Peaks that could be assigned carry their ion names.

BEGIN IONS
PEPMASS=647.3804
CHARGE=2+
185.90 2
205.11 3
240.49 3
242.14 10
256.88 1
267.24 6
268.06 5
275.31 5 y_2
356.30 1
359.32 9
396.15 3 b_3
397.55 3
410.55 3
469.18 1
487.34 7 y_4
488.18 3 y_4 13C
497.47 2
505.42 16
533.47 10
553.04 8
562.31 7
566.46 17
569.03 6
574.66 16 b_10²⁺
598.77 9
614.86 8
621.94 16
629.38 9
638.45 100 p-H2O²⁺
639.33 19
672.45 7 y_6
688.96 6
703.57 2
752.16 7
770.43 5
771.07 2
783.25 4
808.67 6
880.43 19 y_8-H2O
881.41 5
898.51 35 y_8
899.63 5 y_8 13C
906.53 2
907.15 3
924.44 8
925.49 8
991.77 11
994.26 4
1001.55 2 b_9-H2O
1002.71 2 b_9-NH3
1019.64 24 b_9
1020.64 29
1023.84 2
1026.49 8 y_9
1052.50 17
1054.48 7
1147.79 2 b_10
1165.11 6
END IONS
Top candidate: [Delta:H(2)C(2)]-IKKPEGKPDQK - 90%
Mods: an acetaldehyde adduct on the N-terminus
Calculated mass: 1292.7452 Da
Bond coverage: 6 of 10
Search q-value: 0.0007
Source protein: Matrin-3 (MATR3, P43243)
Protein positions: 477-487
Taxon: Homo sapiens
Neutral mass: 1292.746 Da

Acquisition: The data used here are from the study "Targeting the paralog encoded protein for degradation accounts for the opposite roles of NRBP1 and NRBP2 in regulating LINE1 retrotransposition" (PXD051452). Origin (species): Homo sapiens. Sample details: strain: MCF-7; material: cells; extract: immunoprecipitate, in-gel trypsin digest. Proteins were cut into peptides with trypsin. The fragment scans are low resolution (about ±0.5 m/z).